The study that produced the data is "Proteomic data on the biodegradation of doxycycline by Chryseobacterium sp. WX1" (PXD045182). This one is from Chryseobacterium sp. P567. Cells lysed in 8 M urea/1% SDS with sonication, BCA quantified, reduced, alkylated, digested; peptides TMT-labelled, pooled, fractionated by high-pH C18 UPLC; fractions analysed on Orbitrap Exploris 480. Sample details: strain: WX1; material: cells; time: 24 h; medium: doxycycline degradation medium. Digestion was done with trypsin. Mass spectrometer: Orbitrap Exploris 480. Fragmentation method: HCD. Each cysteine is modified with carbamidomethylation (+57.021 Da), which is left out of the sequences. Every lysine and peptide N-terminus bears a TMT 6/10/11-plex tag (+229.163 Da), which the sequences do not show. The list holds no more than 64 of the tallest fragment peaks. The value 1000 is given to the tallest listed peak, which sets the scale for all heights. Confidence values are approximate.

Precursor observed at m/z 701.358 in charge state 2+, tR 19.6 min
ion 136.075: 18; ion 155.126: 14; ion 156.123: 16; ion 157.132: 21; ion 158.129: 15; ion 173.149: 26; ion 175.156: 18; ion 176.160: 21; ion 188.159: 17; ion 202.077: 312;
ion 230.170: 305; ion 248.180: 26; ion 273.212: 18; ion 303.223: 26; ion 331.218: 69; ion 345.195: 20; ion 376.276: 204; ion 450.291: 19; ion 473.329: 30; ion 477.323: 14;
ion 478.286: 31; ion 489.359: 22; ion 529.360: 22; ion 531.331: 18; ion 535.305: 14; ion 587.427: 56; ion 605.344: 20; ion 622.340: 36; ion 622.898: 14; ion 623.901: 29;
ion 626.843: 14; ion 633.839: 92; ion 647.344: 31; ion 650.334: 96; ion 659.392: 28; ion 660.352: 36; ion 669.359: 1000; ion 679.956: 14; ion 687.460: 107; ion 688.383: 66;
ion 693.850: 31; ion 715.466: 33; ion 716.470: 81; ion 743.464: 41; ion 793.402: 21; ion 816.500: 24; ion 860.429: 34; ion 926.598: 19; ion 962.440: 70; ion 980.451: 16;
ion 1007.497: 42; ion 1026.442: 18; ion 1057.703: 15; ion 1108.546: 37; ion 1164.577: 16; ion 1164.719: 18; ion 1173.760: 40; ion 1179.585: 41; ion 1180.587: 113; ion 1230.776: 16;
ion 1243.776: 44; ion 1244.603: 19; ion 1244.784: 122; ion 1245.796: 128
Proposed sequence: TFGDM(ox)NDK
Assignment confidence: 75%
Observed mass: 1400.701 Da
Interpreted peaks: 376.276 = y1+ +K | 605.344 = y3+ +ND | 331.218 = b1+ +T | 478.286 = b2+ +F | 535.305 = b3+ +G | 650.334 = b4+ +D | 1026.442 = b7+ +M(ox)ND | 688.383 = y4-CH4SO+ | 860.429 = y6-CH4SO+ | 1007.497 = y7-CH4SO+ | 962.440 = b7-CH4SO+ | 303.223 = a1+ | 450.291 = a2+ | 622.340 = a4+ | 669.359 = precursor-CH4SO++ | 230.170 = tag ion